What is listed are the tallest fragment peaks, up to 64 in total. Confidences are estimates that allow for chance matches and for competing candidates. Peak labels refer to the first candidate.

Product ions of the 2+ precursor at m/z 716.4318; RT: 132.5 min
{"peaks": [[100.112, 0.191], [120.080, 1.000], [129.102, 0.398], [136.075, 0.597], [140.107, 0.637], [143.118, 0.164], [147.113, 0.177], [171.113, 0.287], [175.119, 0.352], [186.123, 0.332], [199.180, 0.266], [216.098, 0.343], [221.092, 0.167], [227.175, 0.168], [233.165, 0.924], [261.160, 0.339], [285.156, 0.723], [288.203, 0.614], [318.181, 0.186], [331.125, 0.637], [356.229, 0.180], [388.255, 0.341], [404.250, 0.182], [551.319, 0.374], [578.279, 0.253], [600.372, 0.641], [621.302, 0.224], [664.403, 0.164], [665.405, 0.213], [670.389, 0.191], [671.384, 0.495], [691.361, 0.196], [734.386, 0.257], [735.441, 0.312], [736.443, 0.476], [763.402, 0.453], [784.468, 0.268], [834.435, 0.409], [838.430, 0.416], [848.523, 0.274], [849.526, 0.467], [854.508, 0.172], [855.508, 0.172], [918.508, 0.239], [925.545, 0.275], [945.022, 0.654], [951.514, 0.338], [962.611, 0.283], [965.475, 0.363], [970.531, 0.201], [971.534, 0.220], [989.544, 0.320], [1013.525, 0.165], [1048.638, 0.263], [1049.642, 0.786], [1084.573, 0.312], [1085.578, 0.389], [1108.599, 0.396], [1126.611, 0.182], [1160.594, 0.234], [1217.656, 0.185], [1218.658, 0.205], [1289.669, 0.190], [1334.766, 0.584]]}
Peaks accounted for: {"b3": 285.16, "imm Y": 136.08, "y1-H2O": 129.10, "y4": 551.32, "y3": 388.26, "y2-H2O": 186.12, "y6": 735.44, "b2": 171.11, "y7": 848.52, "y9": 1048.64, "y1": 147.11, "a2": 143.12, "y5": 664.40}
Possible peptides:
1. VANVSLLALYK(+56.03)GK 0.90
Monoisotopic mass: 1430.8497 Da
Precursor error: -0.5 ppm
Bond coverage: 9 of 12
From protein: Small ribosomal subunit protein uS12 (RPS23, P62266)
Measured neutral mass: 1430.849 Da
Residues whose order the peaks leave open: V1-A2, S5-L6, K11-G12

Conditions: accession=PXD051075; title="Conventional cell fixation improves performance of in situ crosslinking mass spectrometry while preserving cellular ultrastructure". Organisms in this study: Escherichia coli and Homo sapiens. Live, formaldehyde-fixed or fixed+permeabilized A549 cells labeled with 1 mM NHS ester for 30 min, Tris-quenched, formaldehyde reversed by boiling, SP3 cleanup, trypsin digest, C18 ZipTip; nanoLC C18 50 cm, Orbitrap Eclipse DDA stepped HCD. Sample details: strain: A549; material: cells; treatment: 4% formaldehyde fixation; dose: 1 mM labeling reagent; time: 30 min labeling; medium: Ham's F-12K with 10% FBS. Digestion of the proteins employed trypsin. Instrument used: Orbitrap Eclipse. Fragmentation used: HCD.